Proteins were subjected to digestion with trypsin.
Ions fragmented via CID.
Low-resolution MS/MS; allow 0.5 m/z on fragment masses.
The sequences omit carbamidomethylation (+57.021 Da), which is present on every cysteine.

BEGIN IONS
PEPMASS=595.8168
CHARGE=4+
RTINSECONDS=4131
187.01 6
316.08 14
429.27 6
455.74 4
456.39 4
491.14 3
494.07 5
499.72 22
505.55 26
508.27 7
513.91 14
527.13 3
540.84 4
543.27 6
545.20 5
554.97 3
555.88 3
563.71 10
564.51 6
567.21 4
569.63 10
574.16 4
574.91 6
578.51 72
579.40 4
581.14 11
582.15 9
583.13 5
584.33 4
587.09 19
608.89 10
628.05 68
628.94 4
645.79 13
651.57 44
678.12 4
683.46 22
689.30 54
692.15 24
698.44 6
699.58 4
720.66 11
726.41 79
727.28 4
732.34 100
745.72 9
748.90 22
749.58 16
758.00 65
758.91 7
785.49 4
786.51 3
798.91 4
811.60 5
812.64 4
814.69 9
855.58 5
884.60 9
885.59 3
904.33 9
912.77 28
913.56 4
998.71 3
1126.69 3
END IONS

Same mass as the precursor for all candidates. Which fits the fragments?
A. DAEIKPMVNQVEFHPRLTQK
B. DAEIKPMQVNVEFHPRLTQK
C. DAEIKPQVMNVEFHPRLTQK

Answer: A

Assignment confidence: almost certain, 99%
Peak labels: y(18)³⁺ = 732.34, y(9)²⁺ = 578.51, y(10)²⁺ = 628.05, y(17)³⁺ = 689.30, y(16)³⁺ = 651.57, y(15)²⁺ = 912.77, y(11)²⁺ = 692.15, b(9)²⁺ or y(12)³⁺ = 499.72, y(12)²⁺ = 748.90, b(3) = 316.08, y(8)²⁺ = 513.91, y(15)³⁺ = 608.89, b(10)²⁺ = 563.71, b(19)³⁺ = 745.72, b(8) = 884.60, b(2) = 187.01, b(4) = 429.27, b(7) = 785.49, b(12)²⁺ = 678.12, b(10) = 1126.69, b(8) 13C = 885.59